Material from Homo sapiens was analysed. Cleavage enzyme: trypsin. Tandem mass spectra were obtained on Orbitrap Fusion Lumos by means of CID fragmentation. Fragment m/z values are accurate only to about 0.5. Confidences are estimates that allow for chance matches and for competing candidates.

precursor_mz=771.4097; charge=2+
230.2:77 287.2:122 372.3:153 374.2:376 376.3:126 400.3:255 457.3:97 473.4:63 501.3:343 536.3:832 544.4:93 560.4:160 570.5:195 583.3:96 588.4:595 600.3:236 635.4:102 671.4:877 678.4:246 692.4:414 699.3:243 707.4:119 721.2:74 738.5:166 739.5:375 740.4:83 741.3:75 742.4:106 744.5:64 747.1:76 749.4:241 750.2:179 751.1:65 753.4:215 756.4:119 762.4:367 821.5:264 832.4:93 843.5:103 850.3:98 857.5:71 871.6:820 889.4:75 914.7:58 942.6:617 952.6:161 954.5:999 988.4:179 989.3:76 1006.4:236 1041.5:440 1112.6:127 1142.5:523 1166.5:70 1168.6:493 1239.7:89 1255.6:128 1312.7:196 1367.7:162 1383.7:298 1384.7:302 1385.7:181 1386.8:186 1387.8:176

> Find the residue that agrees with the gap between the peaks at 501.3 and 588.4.
The gap amounts to 87.1; the matching residue is serine (S) at residue mass 87.0.

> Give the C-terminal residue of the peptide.
R (arginine).

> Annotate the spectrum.
374.2: y(4); 600.3: y(6) +PE; 671.4: y(7) +A; 857.5: y(9) +GE; 954.5: y(10) +P; 1041.5: y(11) +S; 1142.5: y(12) +T; 1255.6: y(13) +L; 287.2: b(1) +[+229.1629]-G; 400.3: b(2) +L; 501.3: b(3) +T; 588.4: b(4) +S; 742.4: b(6) +PG; 871.6: b(7) +E; 942.6: b(8) +A; 1168.6: b(10) +PE; 1239.7: b(11) +A; 1367.7: b(13) +GA; 583.3: y(6)-NH3; 570.5: b(4)-H2O; 372.3: a(2); 473.4: a(3); 560.4: a(4); 843.5: a(7); 914.7: a(8); 762.4: p-H2O 2+

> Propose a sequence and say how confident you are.
[+229.1629]-GLTSPGEAPEAGAR, confident

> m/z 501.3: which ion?
m/z 501.3: b(3), the first 3 residues (GLT), charge 1+.

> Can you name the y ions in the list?
y4, y6, y7, y9, y10, y11, y12 and y13.

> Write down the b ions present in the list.
b1, b2, b3, b4, b6, b7, b8, b10, b11 and b13.

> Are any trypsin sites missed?
No site was missed.